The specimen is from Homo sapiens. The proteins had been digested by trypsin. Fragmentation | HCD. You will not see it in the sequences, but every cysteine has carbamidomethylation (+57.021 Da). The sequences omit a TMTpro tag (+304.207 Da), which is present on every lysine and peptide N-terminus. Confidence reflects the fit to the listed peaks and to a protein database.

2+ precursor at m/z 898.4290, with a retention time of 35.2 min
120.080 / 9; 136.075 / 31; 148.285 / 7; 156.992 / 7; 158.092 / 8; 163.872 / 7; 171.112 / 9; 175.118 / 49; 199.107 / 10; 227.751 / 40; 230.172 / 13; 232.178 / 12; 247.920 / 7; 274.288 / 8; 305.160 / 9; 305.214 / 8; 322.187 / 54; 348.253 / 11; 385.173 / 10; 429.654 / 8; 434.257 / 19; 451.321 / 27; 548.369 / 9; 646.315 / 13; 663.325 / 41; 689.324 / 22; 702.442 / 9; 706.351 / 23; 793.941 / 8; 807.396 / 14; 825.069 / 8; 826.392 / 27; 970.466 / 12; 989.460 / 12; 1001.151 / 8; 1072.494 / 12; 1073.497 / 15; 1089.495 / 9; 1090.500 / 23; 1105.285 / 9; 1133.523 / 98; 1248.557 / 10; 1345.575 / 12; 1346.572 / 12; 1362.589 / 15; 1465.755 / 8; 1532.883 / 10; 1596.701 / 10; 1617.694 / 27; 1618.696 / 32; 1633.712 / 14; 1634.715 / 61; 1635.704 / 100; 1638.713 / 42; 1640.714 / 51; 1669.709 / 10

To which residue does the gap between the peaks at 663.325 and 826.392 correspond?
The observed gap, 163.067, agrees with the residue mass of tyrosine (Y), 163.063.

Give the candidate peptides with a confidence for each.
ENDYYTPTGEFR
Confidence: firm
Lower-ranked matches: none close

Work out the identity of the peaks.
175.12 -> y1, 322.19 -> y2, 706.35 -> y6, 807.40 -> y7, 970.47 -> y8, 1133.52 -> y9, 1248.56 -> y10, 1362.59 -> y11, 434.26 -> b1, 663.33 -> b3, 826.39 -> b4, 989.46 -> b5, 1090.50 -> b6, 158.09 -> y1-NH3, 305.16 -> y2-NH3, 689.32 -> y6-NH3, 1345.58 -> y11-NH3, 1072.49 -> b6-H2O, 171.11 -> int TP-CO, 199.11 -> int TP, 385.17 -> int PTGE, 120.08 -> immonium F, 136.08 -> immonium Y, 305.21 -> whole tag, 1073.50 -> b6-H2O isotope, 1346.57 -> y11-NH3 isotope

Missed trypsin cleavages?
Missed cleavages: none.

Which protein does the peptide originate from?
Dolichyl-diphosphooligosaccharide--protein glycosyltransferase subunit STT3A (STT3A, P46977), residues 614 to 625.

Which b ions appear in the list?
b1, b3, b4, b5 and b6.

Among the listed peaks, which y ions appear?
y1, y2, y6, y7, y8, y9, y10 and y11.